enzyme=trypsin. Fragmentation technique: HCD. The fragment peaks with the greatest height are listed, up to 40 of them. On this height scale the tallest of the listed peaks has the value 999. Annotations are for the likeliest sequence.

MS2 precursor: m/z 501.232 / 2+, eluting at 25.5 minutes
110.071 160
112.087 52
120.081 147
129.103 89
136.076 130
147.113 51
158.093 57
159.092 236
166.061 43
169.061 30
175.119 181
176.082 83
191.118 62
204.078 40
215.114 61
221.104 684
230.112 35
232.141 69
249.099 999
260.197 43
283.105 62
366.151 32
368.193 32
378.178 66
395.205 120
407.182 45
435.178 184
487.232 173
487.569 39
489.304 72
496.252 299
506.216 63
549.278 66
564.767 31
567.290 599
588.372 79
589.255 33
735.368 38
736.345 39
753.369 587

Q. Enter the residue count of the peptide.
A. The peptide has 8 residues.

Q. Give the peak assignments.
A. 249.099 b2 | 221.104 a2 | 567.290 y5 | 753.369 y6 | 496.252 y4 | 159.092 imm(W) | 435.178 b3 | 175.119 y1 | 110.071 imm(H) | 136.076 imm(Y) | 395.205 y3 | 232.141 y2 | 549.278 y5-H2O | 378.178 y3-NH3 | 506.216 b4 | 215.114 y2-NH3 | 158.093 y1-NH3 | 112.087 imm(R-NH3) | 407.182 a3 | 736.345 y6-NH3 | 589.255 b5-H2O

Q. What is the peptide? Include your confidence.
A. [Gln->pyro-Glu]-QHWATYGR
Confidence: very strong

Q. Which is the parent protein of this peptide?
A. phosphoglucomutase (alpha-D-glucose-1,6-bisphosphate-dependent) (LOC123087100, A0A3B6HW60), residues 504 to 511 (not unique: other genes encoding it, 4).

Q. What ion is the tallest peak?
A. Ion b2 is the peak at m/z 249.099: the first 2 residues (QH), charge 1+.